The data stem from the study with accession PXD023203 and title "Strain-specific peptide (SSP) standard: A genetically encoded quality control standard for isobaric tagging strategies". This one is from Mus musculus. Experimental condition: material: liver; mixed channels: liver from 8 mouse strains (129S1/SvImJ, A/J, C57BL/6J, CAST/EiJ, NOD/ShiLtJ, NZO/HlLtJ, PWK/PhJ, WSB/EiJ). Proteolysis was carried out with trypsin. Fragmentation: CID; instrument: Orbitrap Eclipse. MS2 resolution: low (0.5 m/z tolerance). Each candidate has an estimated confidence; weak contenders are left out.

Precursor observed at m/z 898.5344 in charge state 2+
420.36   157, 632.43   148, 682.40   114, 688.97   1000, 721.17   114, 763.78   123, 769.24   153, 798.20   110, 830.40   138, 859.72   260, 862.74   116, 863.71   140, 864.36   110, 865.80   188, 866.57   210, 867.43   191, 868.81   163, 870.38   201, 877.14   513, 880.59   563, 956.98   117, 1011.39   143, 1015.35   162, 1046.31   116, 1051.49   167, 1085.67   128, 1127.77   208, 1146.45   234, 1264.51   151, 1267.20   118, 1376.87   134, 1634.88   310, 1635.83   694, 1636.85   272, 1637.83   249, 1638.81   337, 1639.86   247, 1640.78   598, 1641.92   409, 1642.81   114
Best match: [TMTpro]-DIVLRPEMSK[TMTpro], probability 0.90
Formula: C67[13C]14H140N16[15N]4O22S | Precursor error: +1.1 ppm | Explained intensity: 19% | Bonds covered: 4 of 9 | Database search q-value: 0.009 | From protein: Bifunctional epoxide hydrolase 2 (Ephx2, P34914) | Position in protein: 495-504 | Protein's organism: Mus musculus | Neutral mass: 1795.054 Da | Stretches of unproven order: I2-V3, R5-E7, M8-K10
What each peak is:
- b1, 420.36
- b3, 632.43
- y9 2+, 688.97
- y6, 1051.49
- b7, 1127.77
- y9, 1376.87